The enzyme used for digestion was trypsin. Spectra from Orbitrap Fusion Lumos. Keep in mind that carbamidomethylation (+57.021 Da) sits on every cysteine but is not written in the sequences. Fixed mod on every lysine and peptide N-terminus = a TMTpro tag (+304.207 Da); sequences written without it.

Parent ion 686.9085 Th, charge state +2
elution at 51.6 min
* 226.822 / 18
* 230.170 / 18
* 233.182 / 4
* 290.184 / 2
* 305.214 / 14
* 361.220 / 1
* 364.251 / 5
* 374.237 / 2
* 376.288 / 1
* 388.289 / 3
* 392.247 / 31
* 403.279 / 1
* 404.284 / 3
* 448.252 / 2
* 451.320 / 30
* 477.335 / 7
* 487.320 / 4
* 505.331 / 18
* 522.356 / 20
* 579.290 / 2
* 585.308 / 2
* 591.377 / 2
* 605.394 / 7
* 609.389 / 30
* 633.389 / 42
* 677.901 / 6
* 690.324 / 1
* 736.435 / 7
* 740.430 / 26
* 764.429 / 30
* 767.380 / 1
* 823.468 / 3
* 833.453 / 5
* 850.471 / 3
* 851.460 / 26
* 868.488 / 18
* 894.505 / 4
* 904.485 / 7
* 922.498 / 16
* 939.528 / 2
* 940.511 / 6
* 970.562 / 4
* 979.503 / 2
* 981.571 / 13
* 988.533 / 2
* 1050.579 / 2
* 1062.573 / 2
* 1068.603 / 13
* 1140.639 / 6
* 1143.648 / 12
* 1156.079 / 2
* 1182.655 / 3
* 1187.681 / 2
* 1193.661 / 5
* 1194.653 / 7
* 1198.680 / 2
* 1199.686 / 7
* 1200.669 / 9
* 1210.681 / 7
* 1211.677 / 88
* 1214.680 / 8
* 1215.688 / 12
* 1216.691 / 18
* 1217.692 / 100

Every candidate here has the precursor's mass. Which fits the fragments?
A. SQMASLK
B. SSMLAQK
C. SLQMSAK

C, that is, SLQMSAK. b and y ions with a match: 4 for A, 4 for B and 12 for C.

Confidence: 0.99
Fragment ions: y1+ 451.320, y2+ 522.356, y3+ 609.389, y4+ 740.430, y5+ 868.488, y6+ 981.571, b1+ 392.247, b2+ 505.331, b3+ 633.389, b4+ 764.429, b5+ 851.460, b6+ 922.498, y3-H2O+ 591.377, y5-H2O+ 850.471, b2-H2O+ 487.320, b5-H2O+ 833.453, b6-H2O+ 904.485, a1+ 364.251, a2+ 477.335, a3+ 605.394, a4+ 736.435, a5+ 823.468, a6+ 894.505, precursor-H2O++ 677.901, tag ion 305.214